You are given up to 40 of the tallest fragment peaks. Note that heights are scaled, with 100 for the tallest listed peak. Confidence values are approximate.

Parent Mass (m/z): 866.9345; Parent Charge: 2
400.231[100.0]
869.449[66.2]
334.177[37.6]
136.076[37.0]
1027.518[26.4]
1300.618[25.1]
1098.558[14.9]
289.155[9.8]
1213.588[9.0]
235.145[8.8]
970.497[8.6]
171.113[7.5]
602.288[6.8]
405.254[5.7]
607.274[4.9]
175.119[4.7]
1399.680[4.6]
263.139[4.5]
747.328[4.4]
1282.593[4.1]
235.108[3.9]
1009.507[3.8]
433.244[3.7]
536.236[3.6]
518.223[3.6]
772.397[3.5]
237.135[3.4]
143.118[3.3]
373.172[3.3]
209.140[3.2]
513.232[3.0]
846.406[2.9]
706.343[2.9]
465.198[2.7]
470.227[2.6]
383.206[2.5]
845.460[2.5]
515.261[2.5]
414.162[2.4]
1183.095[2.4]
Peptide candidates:
1) VAYVSDAGTPGISDPGAR (99%)
Modified residues: none
Elemental formula: C74H117N21O27
Theoretical neutral mass: 1731.8428 Da
Precursor neutral mass: 1731.854 Da
Assignments: 136.076: imm Y, 143.118: a(2), 171.113: b(2), 175.119: y(1), 235.108: internal AY, 235.145: internal YV-CO, 263.139: internal YV, 334.177: b(3), 373.172: internal VSDA, 383.206: y(4)-NH3, 400.231: y(4), 433.244: b(4), 465.198: internal YVSD, 470.227: internal PGISD, 515.261: y(5), 602.288: y(6), 706.343: b(7), 772.397: y(8), 846.406: b(9)-H2O, 869.449: y(9), 970.497: y(10), 1009.507: y(11)-H2O, 1027.518: y(11), 1098.558: y(12), 1213.588: y(13), 1282.593: y(14)-H2O, 1300.618: y(14), 1399.680: y(15)

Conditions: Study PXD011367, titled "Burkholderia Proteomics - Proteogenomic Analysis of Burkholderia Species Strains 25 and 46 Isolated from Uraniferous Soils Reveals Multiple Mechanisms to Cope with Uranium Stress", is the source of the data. The sample derives from Burkholderia sp. H5.7(2011). Experimental condition: strain: SRS-46; genome: SAMN08567954; material: cells; treatment: untreated (no uranium); dose: 0 µM uranium; time: 1 day; medium: 4 M medium with 0.04% yeast extract. The proteins were cleaved with trypsin. Instrument: Q Exactive.